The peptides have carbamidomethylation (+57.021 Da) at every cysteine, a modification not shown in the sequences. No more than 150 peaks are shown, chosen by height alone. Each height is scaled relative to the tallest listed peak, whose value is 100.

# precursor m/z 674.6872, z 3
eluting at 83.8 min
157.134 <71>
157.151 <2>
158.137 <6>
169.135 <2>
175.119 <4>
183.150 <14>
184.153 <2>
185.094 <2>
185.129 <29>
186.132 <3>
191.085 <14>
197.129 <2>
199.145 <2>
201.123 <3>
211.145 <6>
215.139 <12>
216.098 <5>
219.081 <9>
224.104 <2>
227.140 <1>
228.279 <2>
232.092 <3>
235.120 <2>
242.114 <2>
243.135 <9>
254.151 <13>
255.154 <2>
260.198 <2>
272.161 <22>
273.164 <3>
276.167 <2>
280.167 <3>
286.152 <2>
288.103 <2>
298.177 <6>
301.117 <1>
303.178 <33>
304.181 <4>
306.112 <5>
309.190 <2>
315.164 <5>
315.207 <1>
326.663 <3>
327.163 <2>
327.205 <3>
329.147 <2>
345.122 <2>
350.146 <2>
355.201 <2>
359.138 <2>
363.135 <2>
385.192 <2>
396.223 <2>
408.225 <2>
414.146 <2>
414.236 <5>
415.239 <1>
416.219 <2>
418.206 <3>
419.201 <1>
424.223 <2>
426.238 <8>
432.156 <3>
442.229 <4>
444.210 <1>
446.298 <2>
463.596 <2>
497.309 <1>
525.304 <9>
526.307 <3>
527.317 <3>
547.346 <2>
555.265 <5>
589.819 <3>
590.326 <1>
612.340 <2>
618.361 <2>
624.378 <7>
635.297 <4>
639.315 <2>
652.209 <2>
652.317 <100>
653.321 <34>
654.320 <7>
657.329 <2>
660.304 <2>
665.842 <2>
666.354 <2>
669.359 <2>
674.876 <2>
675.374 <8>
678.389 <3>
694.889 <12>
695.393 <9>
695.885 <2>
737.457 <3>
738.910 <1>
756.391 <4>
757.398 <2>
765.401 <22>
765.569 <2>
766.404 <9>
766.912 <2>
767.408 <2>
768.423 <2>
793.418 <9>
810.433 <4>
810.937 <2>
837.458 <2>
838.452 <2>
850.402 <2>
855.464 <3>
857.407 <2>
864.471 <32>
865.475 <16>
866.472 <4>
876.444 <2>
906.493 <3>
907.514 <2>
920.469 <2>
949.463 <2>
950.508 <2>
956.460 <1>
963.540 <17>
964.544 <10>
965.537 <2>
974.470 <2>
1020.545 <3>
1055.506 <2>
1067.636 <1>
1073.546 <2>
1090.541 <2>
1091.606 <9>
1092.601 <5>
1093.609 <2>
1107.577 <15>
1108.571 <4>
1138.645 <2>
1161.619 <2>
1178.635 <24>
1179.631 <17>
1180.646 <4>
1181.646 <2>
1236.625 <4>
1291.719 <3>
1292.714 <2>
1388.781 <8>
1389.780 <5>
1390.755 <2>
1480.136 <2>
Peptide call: AISMSGSPISQVVIPHDQR
Confidence in the match: 99%
Modifications: none; Calculated mass: 2021.0364 Da; Mass error: +1.7 ppm; Cleavages seen: 15 of 18; From protein: Carboxylic ester hydrolase (692374, B2ZDZ0); Protein positions: 247-265; Protein's organism: Bombyx mori; Order not shown by the fragments: A1-I2, S5-S7
Fragment matches:
175.119 → y1
303.178 → y2
418.206 → y3
555.265 → y4
652.317 → y5
326.663 → y5 2+
765.401 → y6
864.471 → y7
963.540 → y8
1091.606 → y9
1178.635 → y10
589.819 → y10 2+
1291.719 → y11
1388.781 → y12
694.889 → y12 2+
810.433 → y15 2+
185.129 → b2
272.161 → b3
286.152 → y2-NH3
635.297 → y5-NH3
424.223 → y7-NH3 2+
254.151 → b3-H2O
385.192 → b4-H2O
157.134 → a2
183.150 → internal PI-CO
185.094 → internal SP
191.085 → internal SM-CO
199.145 → internal VV
201.123 → internal IS
211.145 → internal PI
216.098 → internal SQ
219.081 → internal SM
224.104 → internal GSP-H2O
232.092 → internal SGS
235.120 → internal PH
242.114 → internal GSP
280.167 → internal SPI-H2O
288.103 → internal SMS-H2O
298.177 → internal SPI
306.112 → internal SMS
327.205 → internal QVV
329.147 → internal SGSP
350.146 → internal PHD
355.201 → internal GSPI
363.135 → internal SMSG
414.236 → internal SQVV
426.238 → internal PISQ
525.304 → internal PISQV
624.378 → internal PISQVV
158.137 → a2 isotope
184.153 → internal PI-CO isotope
186.132 → b2 isotope
255.154 → b3-H2O isotope
273.164 → b3 isotope
304.181 → y2 isotope
327.163 → y5 2+ isotope
415.239 → internal SQVV isotope
526.307 → internal PISQV isotope
590.326 → y10 2+ isotope
653.321 → y5 isotope
654.320 → y5 2nd isotope
695.393 → y12 2+ isotope
766.404 → y6 isotope
767.408 → y6 2nd isotope
810.937 → y15 2+ isotope
865.475 → y7 isotope
866.472 → y7 2nd isotope
964.544 → y8 isotope
1092.601 → y9 isotope
1093.609 → y9 2nd isotope
1179.631 → y10 isotope
1292.714 → y11 isotope
1389.780 → y12 isotope

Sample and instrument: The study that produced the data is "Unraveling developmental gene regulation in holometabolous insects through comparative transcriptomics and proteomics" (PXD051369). The sample material stems from Bombyx mori. Sample conditions: material: whole animal; time: pupa, day 3 post-pupation; stage: pupa. Digestion of the proteins employed trypsin. Tandem mass spectra were obtained on Orbitrap Exploris 480 by means of HCD fragmentation.